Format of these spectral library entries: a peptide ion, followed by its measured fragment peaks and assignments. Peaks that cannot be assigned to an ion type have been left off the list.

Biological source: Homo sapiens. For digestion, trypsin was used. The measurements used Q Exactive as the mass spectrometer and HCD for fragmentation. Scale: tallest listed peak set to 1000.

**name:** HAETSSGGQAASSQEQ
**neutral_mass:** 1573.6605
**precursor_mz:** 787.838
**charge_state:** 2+
#m/z | int | label
101.071 | 318 | Imm-Q
102.056 | 55 | Imm-E
110.072 | 267 | Imm-H
115.087 | 43 | int(AA-CO)
129.067 | 38 | y1-H2O
130.050 | 516 | y1-NH3
143.082 | 47 | int(AA)
147.077 | 828 | y1
175.072 | 51 | int(SS)
181.108 | 47 | a2
186.087 | 46 | int(GQ)
209.103 | 317 | b2
216.099 | 240 | int(SQ)
258.109 | 1000 | y2-H2O
276.119 | 383 | y2
285.120 | 53 | int(SSQ-H2O)
303.130 | 79 | int(SSQ)
320.136 | 53 | b3-H2O
338.147 | 72 | b3
345.140 | 168 | int(SQE)
386.167 | 248 | y3-H2O
404.177 | 81 | y3
432.172 | 211 | int(SSQE)
439.199 | 57 | b4
463.701 | 56 | b10++
490.206 | 50 | b11-H2O++
491.212 | 132 | y4
577.241 | 48 | b13-H2O++
578.242 | 77 | y5
670.276 | 56 | b7
727.296 | 51 | b8
855.362 | 361 | b9
908.374 | 51 | b10-H2O
926.396 | 444 | b10
969.434 | 60 | a11
997.436 | 539 | b11
1066.440 | 152 | b12-H2O
1084.469 | 145 | b12
1153.476 | 61 | b13-H2O
1299.543 | 59 | b14
1428.594 | 78 | b15
$$$$
Est. probability: 0.99

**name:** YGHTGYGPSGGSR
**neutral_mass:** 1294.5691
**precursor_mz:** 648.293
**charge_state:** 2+
#m/z | int | label
110.072 | 1000 | Imm-H
136.076 | 117 | Imm-Y
158.093 | 43 | y1-NH3
167.093 | 143 | int(GH-CO)
175.119 | 128 | y1
195.088 | 156 | int(GH)
239.114 | 157 | int(HT)
296.136 | 57 | int(GHT)
340.142 | 89 | b6++
358.151 | 331 | b3
431.203 | 43 | a4
459.200 | 106 | b4
516.223 | 73 | b5
529.245 | 284 | y11-H2O++
538.251 | 141 | y11++
557.755 | 44 | y12-H2O++
560.279 | 93 | y6
566.759 | 47 | y12++
617.300 | 269 | y7
639.287 | 193 | prec-H2O++
639.776 | 103 | prec-NH3++
679.284 | 46 | b6
780.366 | 116 | y8
837.386 | 424 | y9
938.434 | 475 | y10
$$$$
Est. probability: 0.99

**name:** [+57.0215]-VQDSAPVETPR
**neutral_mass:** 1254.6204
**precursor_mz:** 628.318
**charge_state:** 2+
#m/z | int | label
101.071 | 38 | Imm-Q
129.102 | 1000 | a1
158.093 | 13 | y1-NH3
169.134 | 39 | int(PV-CO)
175.117 | 32 | y1
197.129 | 29 | int(PV)
244.092 | 22 | int(QD)
255.145 | 31 | y2-NH3
257.161 | 42 | a2
272.171 | 51 | y2
285.156 | 148 | b2
326.172 | 13 | int(PVE)
349.695 | 16 | y6++
373.220 | 61 | y3
400.183 | 75 | b3
427.221 | 15 | int(PVET)
469.205 | 38 | b4-H2O
487.217 | 26 | b4
502.261 | 26 | y4
540.243 | 29 | b5-H2O
541.269 | 14 | y10-H2O++
601.333 | 17 | y5
698.384 | 299 | y6
769.422 | 62 | y7
856.454 | 162 | y8
953.478 | 15 | y9-H2O
971.480 | 335 | y9
1081.519 | 12 | b10
1082.515 | 68 | y10-NH3
1099.538 | 93 | y10
$$$$
Est. probability: 0.85